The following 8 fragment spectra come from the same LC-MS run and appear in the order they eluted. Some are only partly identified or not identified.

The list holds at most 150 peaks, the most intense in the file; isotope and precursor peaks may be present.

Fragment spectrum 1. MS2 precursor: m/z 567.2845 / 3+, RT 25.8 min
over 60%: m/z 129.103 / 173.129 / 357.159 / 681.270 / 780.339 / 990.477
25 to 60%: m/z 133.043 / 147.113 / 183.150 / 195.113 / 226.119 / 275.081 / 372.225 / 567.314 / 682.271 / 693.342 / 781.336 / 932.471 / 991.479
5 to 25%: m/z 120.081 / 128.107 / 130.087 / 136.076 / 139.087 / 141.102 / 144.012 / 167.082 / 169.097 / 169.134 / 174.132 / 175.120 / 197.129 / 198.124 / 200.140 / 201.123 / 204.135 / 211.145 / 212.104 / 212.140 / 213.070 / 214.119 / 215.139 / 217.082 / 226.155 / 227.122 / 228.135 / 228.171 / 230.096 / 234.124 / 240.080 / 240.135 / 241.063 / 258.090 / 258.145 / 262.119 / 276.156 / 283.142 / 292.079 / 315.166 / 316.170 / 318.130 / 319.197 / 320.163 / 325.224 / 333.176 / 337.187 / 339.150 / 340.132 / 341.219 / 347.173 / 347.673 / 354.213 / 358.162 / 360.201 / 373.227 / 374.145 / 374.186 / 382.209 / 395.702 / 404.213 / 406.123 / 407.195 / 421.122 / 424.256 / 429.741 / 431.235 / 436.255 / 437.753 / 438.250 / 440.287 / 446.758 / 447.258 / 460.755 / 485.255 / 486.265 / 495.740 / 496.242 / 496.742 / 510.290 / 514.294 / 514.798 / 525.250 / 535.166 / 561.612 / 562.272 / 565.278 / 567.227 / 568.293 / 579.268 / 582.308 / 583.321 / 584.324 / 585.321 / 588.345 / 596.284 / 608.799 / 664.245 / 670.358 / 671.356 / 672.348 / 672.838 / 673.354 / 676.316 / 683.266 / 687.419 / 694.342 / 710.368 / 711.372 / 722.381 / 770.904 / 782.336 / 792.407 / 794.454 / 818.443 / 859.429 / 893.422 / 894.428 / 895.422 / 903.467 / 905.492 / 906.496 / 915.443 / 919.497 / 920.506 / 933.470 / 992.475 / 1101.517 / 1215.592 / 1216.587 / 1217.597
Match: C[Carbamidomethyl]PVKPQPLVNC[Carbamidomethyl]MEK, probability 99%
Modified residues: carbamidomethylation on C1 and carbamidomethylation on C11; Molecular formula: C72H122N20O21S3; Bond coverage: 11 of 13
Fragment annotation: y1 147.113 | y2 276.156 | y3 407.195 | y5 681.270 | y6 780.339 | y7 893.422 | y8 990.477 | y8^2+ 495.740 | y10 1215.592 | y11^2+ 672.348 | b2 258.090 | b3 357.159 | b4 485.255 | b5 582.308 | b6 710.368 | b7^2+ 404.213 | b8^2+ 460.755 | b9^2+ 510.290 | y1-H2O 129.103 | y1-NH3 130.087 | y2-H2O 258.145 | y5-NH3 664.245 | y9-NH3 1101.517 | b2-H2O 240.080 | b3-H2O 339.150 | b4-H2O^2+ 234.124 | b5-NH3 565.278 | b5-NH3^2+ 283.142 | b6-NH3 693.342 | b6-NH3^2+ 347.173 | b7-NH3^2+ 395.702 | a1 133.043 | a2 230.096 | precursor-NH3^3+ 561.612 | int PV-CO 169.134 | int PL-CO 183.150 | int PV 197.129 | int PQ-CO 198.124 | int PL 211.145 | int VN 214.119 | int PQ 226.119 | int KP 226.155 | int VK 228.171 | int NC[Carbamidomethyl] 275.081 | int C[Carbamidomethyl]M 292.079 | int PVK 325.224 | int KPQ 354.213 | int NC[Carbamidomethyl]M 406.123 | int C[Carbamidomethyl]ME 421.122 | int PLVN 424.256 | int PQPL 436.255 | int NC[Carbamidomethyl]ME 535.166 | int PQ isotope 227.122 | b6-NH3^2+ isotope 347.673 | b3 isotope 358.162 | y8^2+ isotope 496.242 | y8^2+ 2nd isotope 496.742 | y5 isotope 682.271 | b6-NH3 isotope 694.342 | b6 isotope 711.372 | y6 isotope 781.336 | y6 2nd isotope 782.336 | y7 isotope 894.428 | y8 isotope 991.479 | y8 2nd isotope 992.475 | y10 isotope 1216.587 | y10 2nd isotope 1217.597
Apparently also in the isolation window: SINFSPNPQK, charge 2, m/z 566.29; its peaks: b2 201.123 | b3 315.166 | y3 372.225 | y4 486.265 | y5 583.321

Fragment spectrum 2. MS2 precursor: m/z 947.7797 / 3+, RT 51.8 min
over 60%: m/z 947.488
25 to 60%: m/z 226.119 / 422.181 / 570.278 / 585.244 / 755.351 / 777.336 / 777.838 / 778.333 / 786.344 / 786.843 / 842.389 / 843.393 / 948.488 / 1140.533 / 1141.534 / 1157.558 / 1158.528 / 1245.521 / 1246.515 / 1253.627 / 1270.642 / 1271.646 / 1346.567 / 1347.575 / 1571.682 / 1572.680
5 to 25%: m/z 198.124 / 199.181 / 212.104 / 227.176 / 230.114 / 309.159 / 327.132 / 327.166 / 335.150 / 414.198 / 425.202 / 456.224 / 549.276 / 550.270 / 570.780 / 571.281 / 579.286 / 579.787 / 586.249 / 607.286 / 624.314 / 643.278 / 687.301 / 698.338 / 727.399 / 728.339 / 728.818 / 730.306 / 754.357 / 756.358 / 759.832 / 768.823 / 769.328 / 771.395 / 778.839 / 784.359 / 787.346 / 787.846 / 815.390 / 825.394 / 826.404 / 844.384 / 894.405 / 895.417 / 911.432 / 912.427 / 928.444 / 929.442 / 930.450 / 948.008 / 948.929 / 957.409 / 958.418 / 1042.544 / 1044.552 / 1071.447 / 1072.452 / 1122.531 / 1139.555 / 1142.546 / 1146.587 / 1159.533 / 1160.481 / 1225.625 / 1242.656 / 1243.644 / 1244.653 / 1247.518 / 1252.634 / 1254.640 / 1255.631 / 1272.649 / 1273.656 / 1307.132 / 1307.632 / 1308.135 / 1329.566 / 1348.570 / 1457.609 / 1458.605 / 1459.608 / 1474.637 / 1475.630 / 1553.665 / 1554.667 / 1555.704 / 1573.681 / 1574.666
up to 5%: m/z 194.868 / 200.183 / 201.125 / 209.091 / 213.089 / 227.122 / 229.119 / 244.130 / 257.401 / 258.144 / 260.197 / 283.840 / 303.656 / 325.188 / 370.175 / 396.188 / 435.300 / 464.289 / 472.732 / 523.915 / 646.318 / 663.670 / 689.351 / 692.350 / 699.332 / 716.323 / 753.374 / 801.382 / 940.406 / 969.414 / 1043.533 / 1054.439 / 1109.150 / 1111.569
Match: QTLSHGFASLDIPQTSSNDSGLYSC[Carbamidomethyl]R, probability 99%
Modified residues: carbamidomethylation on C25; Molecular formula: C119H185N35O44S; Bond coverage: 18 of 25
Fragment annotation: y2 335.150 | y3 422.181 | y4 585.244 | y5 698.338 | y6 755.351 | y7 842.389 | y8 957.409 | y9 1071.447 | y11 1245.521 | y12 1346.567 | y13 1474.637 | y14 1571.682 | y14^2+ 786.344 | b2 230.114 | b6 624.314 | b7 771.395 | b9 929.442 | b10 1042.544 | b11 1157.558 | b11^2+ 579.286 | b12 1270.642 | y9-NH3 1054.439 | y12-NH3 1329.566 | y13-NH3 1457.609 | y13-H2O^2+ 728.818 | y14-H2O 1553.665 | y14-H2O^2+ 777.336 | y14-NH3^2+ 777.838 | b2-H2O 212.104 | b2-NH3 213.089 | b3-H2O 325.188 | b5-H2O 549.276 | b5-NH3 550.270 | b6-NH3 607.286 | b6-H2O^2+ 303.656 | b7-H2O 753.374 | b7-NH3 754.357 | b8-NH3 825.394 | b9-H2O 911.432 | b9-NH3 912.427 | b9-H2O^2+ 456.224 | b11-H2O 1139.555 | b11-NH3 1140.533 | b11-H2O^2+ 570.278 | b12-H2O 1252.634 | b12-NH3 1253.627 | a12 1242.656 | int PQ-CO 198.124 | int LS 201.125 | int PQ 226.119 | int LD 229.119 | int SGL 258.144 | int PQT-H2O 309.159 | int PQT 327.166 | int PQTS 414.198 | int PQ isotope 227.122 | b11-H2O^2+ isotope 570.780 | b11-H2O^2+ 2nd isotope 571.281 | b11^2+ isotope 579.787 | y4 isotope 586.249 | y6 isotope 756.358 | y14-NH3^2+ isotope 778.333 | y14-NH3^2+ 2nd isotope 778.839 | y14^2+ isotope 786.843 | y14^2+ 2nd isotope 787.346 | y14^2+ 3rd isotope 787.846 | b8-NH3 isotope 826.404 | y7 isotope 843.393 | b9 isotope 930.450 | y8 isotope 958.418 | y9 isotope 1072.452 | b11-NH3 isotope 1141.534 | b11-NH3 2nd isotope 1142.546 | y11 isotope 1246.515 | y11 2nd isotope 1247.518 | b12-NH3 isotope 1254.640 | b12 isotope 1271.646 | b12 2nd isotope 1272.649 | b12 3rd isotope 1273.656 | y12 isotope 1347.575 | y12 2nd isotope 1348.570 | y13-NH3 isotope 1458.605 | y13-NH3 2nd isotope 1459.608 | y13 isotope 1475.630 | y14-H2O isotope 1554.667 | y14 isotope 1572.680 | y14 2nd isotope 1573.681

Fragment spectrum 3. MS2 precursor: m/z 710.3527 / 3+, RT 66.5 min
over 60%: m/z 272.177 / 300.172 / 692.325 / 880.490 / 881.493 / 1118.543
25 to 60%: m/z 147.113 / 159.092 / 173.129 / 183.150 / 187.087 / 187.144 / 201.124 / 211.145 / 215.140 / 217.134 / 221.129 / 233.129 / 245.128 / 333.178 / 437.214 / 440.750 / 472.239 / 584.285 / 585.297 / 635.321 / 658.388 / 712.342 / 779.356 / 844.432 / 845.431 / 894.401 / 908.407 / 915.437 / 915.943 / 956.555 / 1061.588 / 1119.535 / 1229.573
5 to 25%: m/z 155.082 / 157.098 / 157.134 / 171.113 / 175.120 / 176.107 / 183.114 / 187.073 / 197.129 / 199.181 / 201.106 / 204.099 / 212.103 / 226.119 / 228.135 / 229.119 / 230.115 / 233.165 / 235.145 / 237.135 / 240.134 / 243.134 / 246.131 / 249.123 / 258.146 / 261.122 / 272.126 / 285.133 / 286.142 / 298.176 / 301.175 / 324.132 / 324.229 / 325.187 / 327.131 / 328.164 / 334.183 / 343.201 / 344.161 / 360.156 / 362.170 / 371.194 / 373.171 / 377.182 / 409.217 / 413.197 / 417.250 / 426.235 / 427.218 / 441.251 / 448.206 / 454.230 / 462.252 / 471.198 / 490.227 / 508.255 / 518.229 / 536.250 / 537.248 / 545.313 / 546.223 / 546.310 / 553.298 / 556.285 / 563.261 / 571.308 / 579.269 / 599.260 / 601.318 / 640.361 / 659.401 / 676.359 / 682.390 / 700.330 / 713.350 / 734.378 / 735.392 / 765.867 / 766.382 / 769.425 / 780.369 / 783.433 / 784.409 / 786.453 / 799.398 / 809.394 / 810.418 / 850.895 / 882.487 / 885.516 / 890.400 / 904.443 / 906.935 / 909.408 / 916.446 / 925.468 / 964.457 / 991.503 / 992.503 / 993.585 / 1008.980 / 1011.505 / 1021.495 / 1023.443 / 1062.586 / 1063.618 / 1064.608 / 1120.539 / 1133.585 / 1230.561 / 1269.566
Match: LWLGEHFQPLESPFDGEK, probability 99%
Modified residues: none; Molecular formula: C100H141N23O29; Bond coverage: 10 of 17
Fragment annotation: y1 147.113 | y3 333.178 | y4 448.206 | y6 692.325 | y7 779.356 | y8 908.407 | y9 1021.495 | y10 1118.543 | y13^2+ 765.867 | y16^2+ 915.437 | b2 300.172 | b8 1011.505 | y2-H2O 258.146 | y8-H2O 890.400 | y11-NH3 1229.573 | y16-NH3^2+ 906.935 | a2 272.177 | int GEH 324.132 | int PFD 360.156 | int HFQ 413.197 | int PLES 427.218 | int LGEH 437.214 | int GEHF 471.198 | int PFDGE 546.223 | Imm-W 159.092 | b2 isotope 301.175 | y3 isotope 334.183 | y8 isotope 909.408 | y16^2+ isotope 915.943 | y16^2+ 2nd isotope 916.446

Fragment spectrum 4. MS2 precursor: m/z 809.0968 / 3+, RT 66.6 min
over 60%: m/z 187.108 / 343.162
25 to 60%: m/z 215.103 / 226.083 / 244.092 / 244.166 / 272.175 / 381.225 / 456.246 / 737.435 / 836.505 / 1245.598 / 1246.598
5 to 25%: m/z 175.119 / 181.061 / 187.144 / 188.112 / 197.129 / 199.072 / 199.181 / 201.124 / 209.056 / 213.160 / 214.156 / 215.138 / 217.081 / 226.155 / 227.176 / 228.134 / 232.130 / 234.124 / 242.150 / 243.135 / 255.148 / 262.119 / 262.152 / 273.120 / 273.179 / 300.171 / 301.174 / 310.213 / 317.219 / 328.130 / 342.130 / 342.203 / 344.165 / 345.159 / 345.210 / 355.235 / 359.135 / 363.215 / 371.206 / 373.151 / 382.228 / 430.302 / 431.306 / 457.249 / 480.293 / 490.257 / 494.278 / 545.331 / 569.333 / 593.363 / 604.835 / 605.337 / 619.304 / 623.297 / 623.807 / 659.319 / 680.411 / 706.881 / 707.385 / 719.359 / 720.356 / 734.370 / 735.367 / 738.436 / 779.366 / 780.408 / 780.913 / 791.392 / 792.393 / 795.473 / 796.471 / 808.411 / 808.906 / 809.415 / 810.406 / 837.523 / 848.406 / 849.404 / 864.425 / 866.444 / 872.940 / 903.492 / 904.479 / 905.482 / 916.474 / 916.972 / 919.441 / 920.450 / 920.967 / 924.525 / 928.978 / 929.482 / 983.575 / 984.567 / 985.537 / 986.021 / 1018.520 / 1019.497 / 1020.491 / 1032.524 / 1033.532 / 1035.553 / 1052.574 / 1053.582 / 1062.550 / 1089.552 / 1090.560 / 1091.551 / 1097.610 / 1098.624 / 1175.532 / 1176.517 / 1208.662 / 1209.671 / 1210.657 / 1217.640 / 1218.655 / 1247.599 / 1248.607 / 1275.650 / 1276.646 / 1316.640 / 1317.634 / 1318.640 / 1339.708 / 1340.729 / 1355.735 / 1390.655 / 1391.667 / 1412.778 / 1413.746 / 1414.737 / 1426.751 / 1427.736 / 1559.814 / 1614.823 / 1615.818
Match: DVQIILESTSNQNFVGSIVHPK, probability 99%
Modified residues: none; Molecular formula: C107H173N29O35; Bond coverage: 15 of 21
Fragment annotation: y2 244.166 | y3 381.225 | y4 480.293 | y6 680.411 | y7 737.435 | y8 836.505 | y9 983.575 | y10 1097.610 | y12 1339.708 | y13 1426.751 | y15 1614.823 | y17^2+ 928.978 | y18^2+ 985.537 | b2 215.103 | b3 343.162 | b4 456.246 | b5 569.333 | y2-H2O 226.155 | y3-H2O 363.215 | y11-NH3 1208.662 | y11-NH3^2+ 604.835 | a2 187.108 | int QII 355.235 | a2 isotope 188.112 | b3 isotope 344.165 | y3 isotope 382.228 | b4 isotope 457.249 | y11-NH3^2+ isotope 605.337 | y7 isotope 738.436 | y17^2+ isotope 929.482 | y11-NH3 isotope 1209.671 | y15 isotope 1615.818
Apparently also in the isolation window: ENFSDTGNFGFGVQEHIDLGIK, charge 3, m/z 808.72; its peaks: b2 244.092 | y3 317.219 | y4 430.302 | y5 545.331 | y7 795.473 | y9 1052.574 | y12 1355.735

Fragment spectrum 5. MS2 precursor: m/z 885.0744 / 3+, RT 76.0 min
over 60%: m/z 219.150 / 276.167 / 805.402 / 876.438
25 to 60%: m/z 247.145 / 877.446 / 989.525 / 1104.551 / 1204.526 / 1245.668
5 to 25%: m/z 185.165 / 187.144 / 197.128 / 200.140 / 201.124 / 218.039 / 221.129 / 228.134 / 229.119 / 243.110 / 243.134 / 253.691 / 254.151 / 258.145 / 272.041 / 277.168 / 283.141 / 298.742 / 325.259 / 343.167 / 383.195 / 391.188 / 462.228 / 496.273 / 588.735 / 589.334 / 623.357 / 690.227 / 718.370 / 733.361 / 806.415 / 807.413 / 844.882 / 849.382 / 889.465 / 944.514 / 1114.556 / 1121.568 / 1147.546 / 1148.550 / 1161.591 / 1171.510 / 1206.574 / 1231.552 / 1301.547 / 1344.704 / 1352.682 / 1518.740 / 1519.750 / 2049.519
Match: VFLNDDEHAEMFTDLASEVVDTR, probability 90%
Modified residues: none; Molecular formula: C114H173N29O42S; Bond coverage: 10 of 22
Fragment annotation: y2 276.167 | y3 391.188 | y5 589.334 | y6 718.370 | y7 805.402 | y8 876.438 | y9 989.525 | y10 1104.551 | y12 1352.682 | b2 247.145 | b11 1301.547 | y13-H2O^2+ 733.361 | b22-NH3^2+ 1231.552 | a2 219.150 | int LN-CO 200.140 | int DL-CO 201.124 | int LN 228.134 | int DL 229.119 | y2 isotope 277.168 | y8 isotope 877.446

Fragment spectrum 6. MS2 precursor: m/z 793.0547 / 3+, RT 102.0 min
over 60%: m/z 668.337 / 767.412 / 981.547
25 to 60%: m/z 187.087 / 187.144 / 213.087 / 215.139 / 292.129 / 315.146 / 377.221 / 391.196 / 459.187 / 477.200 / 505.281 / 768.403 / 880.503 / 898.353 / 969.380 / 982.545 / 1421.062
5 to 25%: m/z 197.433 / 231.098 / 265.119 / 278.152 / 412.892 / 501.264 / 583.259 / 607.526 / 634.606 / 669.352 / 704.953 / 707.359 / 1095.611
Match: GAWPDYTYEEALTLVYQVMK, probability 90%
Modified residues: none; Molecular formula: C111H161N23O33S; Bond coverage: 8 of 19
Fragment annotation: y2 278.152 | y3 377.221 | y4 505.281 | y5 668.337 | y6 767.412 | y7 880.503 | y8 981.547 | b3 315.146 | int LT-CO 187.144 | int PD 213.087 | int LT 215.139 | int YT 265.119 | int YQ 292.129 | int VYQ 391.196 | int PDYT 477.200 | y8 isotope 982.545

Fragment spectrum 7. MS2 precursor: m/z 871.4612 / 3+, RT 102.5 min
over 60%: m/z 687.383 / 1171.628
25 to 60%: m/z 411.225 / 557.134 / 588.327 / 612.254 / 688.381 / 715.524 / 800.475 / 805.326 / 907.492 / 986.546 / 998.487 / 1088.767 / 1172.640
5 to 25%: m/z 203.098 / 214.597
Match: YPIEAIPQTDEALGQWLVNLWR, probability 60%
Fragment annotation: y4 588.327 | y6 800.475 | y7 986.546 | y9 1171.628 | b6 687.383 | int PIEA 411.225 | b6 isotope 688.381 | y9 isotope 1172.640

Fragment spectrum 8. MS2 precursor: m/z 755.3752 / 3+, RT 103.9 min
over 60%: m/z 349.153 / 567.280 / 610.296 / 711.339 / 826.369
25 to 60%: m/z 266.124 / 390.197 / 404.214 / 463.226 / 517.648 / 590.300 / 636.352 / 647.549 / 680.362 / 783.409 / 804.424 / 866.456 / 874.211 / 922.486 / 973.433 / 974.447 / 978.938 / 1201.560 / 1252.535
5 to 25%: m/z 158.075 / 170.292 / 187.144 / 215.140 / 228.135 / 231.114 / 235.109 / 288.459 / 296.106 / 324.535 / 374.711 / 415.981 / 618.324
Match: NSFIGAVFAGVDLFDTFSNSR, probability 90%
Modified residues: none; Molecular formula: C103H150N26O32; Bond coverage: 8 of 20
Fragment annotation: y4 463.226 | y5 610.296 | y6 711.339 | y7 826.369 | y8 973.433 | y10 1201.560 | b3 349.153 | b6 590.300 | int GAV 228.135

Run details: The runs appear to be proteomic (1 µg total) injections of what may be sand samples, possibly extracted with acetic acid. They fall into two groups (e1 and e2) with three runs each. Digested with trypsin. Fragmentation: HCD.